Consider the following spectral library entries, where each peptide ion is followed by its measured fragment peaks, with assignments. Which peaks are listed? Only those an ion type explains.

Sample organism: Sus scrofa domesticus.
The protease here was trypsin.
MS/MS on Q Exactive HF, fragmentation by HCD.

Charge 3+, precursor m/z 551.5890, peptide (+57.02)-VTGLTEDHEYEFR
120.081 20 immonium F
129.102 100 a1+
136.075 5 immonium Y
143.118 12 internal GL-CO
158.092 4 y1-NH3+
159.076 4 internal TG
171.112 4 internal GL
175.119 13 y1+
187.144 3 internal LT-CO
203.103 3 internal TE-CO
215.139 5 internal LT
230.150 10 a2+
231.097 3 internal TE
240.135 3 b2-H2O+
253.093 4 internal DH
258.144 5 b2+
297.156 4 b3-H2O+
305.162 4 y2-NH3+
322.187 35 y2+
346.124 5 internal TED
382.136 4 internal EDH
440.700 12 y6++
451.228 6 y3+
498.215 10 y7++
553.730 3 y8-H2O++
562.738 5 y8++
604.257 6 y9-H2O++
613.259 23 y9++
614.294 21 y4+
669.799 6 y10++
698.313 22 y11++
743.335 22 y5+
748.835 15 y12++
880.395 30 y6+
995.423 16 y7+
1106.453 3 y8-H2O+
1124.463 14 y8+
1225.511 13 y9+
Confidence in the match: strong